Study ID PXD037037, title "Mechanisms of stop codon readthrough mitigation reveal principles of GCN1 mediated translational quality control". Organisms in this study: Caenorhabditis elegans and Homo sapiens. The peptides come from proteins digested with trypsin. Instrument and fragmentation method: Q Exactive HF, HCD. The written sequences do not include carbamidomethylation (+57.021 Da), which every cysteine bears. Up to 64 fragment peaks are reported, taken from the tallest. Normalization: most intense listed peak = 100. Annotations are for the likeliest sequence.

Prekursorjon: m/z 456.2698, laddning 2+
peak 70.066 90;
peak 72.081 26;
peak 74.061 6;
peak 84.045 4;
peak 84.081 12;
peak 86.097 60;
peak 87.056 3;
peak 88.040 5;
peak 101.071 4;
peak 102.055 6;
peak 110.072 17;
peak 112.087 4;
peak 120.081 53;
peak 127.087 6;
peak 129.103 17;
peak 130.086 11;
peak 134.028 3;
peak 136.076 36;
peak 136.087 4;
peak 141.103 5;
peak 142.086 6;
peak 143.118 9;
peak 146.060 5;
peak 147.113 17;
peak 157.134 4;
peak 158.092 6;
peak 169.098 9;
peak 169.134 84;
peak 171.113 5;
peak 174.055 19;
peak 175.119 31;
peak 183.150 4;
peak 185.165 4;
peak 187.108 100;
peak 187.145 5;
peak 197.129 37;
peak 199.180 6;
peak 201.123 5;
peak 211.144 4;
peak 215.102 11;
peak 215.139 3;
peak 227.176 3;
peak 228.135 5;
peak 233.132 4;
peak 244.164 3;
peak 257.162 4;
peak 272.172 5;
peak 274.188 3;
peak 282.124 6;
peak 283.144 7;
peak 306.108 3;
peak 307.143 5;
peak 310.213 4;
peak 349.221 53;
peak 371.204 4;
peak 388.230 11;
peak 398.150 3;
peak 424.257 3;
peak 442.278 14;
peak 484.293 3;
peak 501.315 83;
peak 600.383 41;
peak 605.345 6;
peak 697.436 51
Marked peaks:
187.108,a2+
70.066,imm(P)
169.134,VP-CO internal
501.315,y4+
86.097,imm(L/I)
349.221,y6++
697.436,y6+
600.383,y5+
197.129,VP internal
175.119,y1+
72.081,imm(V)
388.230,y3+
215.102,b2+
158.092,y1-NH3+
228.135,LN internal
88.040,a1+
257.162,y2-NH3+
112.087,imm(R-NH3)
371.204,y3-NH3+
310.213,PVL internal
274.188,y2+
87.056,imm(N)
484.293,y4-NH3+
424.257,PVLN internal
Assignment: DVPVLNVR (99%)
Mods: none; Elemental formula: C40H70N12O12; Calculated mass: 910.5236 Da; Precursor error: +1.6 ppm; Explained intensity: 67%; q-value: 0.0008; Species: Caenorhabditis elegans; Measured neutral mass: 910.525 Da